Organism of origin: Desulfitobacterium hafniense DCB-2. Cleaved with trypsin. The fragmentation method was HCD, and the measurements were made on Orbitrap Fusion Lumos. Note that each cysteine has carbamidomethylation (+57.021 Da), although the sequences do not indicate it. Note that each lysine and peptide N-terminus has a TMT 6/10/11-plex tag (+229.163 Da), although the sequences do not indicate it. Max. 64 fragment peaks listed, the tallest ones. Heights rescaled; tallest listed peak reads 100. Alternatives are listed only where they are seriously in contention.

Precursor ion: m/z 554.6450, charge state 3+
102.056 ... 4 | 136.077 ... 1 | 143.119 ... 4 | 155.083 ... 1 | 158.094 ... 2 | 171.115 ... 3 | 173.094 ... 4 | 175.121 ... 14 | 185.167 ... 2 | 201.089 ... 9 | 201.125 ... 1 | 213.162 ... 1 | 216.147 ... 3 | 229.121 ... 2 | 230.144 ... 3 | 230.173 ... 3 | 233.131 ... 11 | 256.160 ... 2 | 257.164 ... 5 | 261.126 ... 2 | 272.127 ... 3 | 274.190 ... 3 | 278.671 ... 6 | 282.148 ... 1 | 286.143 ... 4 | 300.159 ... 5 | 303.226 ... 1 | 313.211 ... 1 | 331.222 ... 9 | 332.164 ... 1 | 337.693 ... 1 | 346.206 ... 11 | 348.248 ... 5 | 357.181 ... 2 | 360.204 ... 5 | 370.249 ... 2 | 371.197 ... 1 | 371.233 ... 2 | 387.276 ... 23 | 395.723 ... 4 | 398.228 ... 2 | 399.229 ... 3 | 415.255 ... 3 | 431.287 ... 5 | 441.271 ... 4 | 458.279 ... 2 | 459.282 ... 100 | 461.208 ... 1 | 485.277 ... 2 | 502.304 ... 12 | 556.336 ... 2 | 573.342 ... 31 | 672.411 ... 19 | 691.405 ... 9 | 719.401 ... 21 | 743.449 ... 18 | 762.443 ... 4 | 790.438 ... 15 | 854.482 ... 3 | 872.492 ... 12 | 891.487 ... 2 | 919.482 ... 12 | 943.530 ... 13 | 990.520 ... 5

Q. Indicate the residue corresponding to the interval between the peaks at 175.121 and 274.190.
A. Gap of 99.069 observed, consistent with residue mass 99.068 for valine (V).

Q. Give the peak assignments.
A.
- 175.121: y1
- 274.190: y2
- 387.276: y3
- 502.304: y4
- 573.342: y5
- 672.411: y6
- 743.449: y7
- 872.492: y8
- 943.530: y9
- 331.222: b1
- 459.282: b2
- 556.336: b3
- 719.401: b4
- 790.438: b5
- 919.482: b6
- 990.520: b7
- 158.094: y1-NH3
- 257.164: y2-NH3
- 370.249: y3-NH3
- 485.277: y4-NH3
- 854.482: y8-H2O
- 441.271: b2-H2O
- 303.226: a1
- 431.287: a2
- 691.405: a4
- 762.443: a5
- 891.487: a6
- 143.119: int. AV-CO
- 171.115: int. AV
- 173.094: int. AE-CO
- 185.167: int. LV-CO
- 201.089: int. AE
- 201.125: int. DL-CO
- 213.162: int. LV
- 229.121: int. DL
- 233.131: int. PY-CO
- 261.126: int. PY
- 272.127: int. AEA
- 282.148: int. EAV-H2O
- 286.143: int. VAD
- 300.159: int. EAV
- 332.164: int. PYA
- 357.181: int. AVAD
- 371.197: int. AEAV
- 399.229: int. VADL
- 461.208: int. PYAE
- 102.056: imm. E
- 136.077: imm. Y
- 230.173: tag ion

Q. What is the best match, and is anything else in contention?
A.
- TQPYAEAVADLVR (99%)

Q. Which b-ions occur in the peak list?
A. b1, b2, b3, b4, b5, b6 and b7.

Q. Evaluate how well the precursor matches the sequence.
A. The expected m/z is 554.6402, making the error +8.7 ppm.

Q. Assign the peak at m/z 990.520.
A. Peak m/z 990.520 -> b7: the first 7 residues (TQPYAEA), charge 1+.

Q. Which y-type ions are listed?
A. y1, y2, y3, y4, y5, y6, y7, y8 and y9.